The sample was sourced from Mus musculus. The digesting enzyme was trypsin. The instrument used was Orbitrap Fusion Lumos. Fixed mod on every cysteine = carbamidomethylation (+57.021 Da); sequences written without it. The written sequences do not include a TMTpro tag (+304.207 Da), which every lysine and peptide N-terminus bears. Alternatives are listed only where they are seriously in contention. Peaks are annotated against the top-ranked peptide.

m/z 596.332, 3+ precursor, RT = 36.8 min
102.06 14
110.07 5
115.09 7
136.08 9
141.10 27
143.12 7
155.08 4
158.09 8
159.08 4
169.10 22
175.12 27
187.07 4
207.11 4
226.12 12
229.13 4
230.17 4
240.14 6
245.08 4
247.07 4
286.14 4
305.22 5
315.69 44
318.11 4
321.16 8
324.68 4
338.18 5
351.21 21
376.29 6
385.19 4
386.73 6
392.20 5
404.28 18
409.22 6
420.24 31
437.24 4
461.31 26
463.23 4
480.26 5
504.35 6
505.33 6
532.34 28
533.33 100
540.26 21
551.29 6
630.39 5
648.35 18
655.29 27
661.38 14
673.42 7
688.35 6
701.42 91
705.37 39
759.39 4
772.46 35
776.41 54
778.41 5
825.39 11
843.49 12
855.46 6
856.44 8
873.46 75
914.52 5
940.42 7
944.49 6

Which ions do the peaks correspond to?
175.12 = y1 +R; 480.26 = y4 +SFA; 551.29 = y5 +A; 648.35 = y6 +P; 324.68 = y6(2+); 705.37 = y7 +G; 776.41 = y8 +A; 873.46 = y9 +P; 437.24 = y9(2+); 944.49 = y10 +A; 420.24 = b1 +D; 533.33 = b2 +L; 630.39 = b3 +P; 701.42 = b4 +A; 772.46 = b5 +A; 843.49 = b6 +A; 914.52 = b7 +A; 158.09 = y1-NH3; 229.13 = y2-NH3; 463.23 = y4-NH3; 688.35 = y7-NH3; 759.39 = y8-NH3; 855.46 = y9-H2O; 856.44 = y9-NH3; 505.33 = a2; 673.42 = a4; 141.10 = internal PA-CO; 155.08 = internal GP; 159.08 = internal AS; 169.10 = internal PA; 226.12 = internal PAG; 240.14 = internal PAA; 305.22 = tag ion

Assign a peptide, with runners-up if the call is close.
DLPAAAAPAGPASFAR
Probability: 0.99
Could also be: none

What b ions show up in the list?
b1, b2, b3, b4, b5, b6 and b7.

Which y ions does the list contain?
y1, y4, y5, y6, y7, y8, y9 and y10.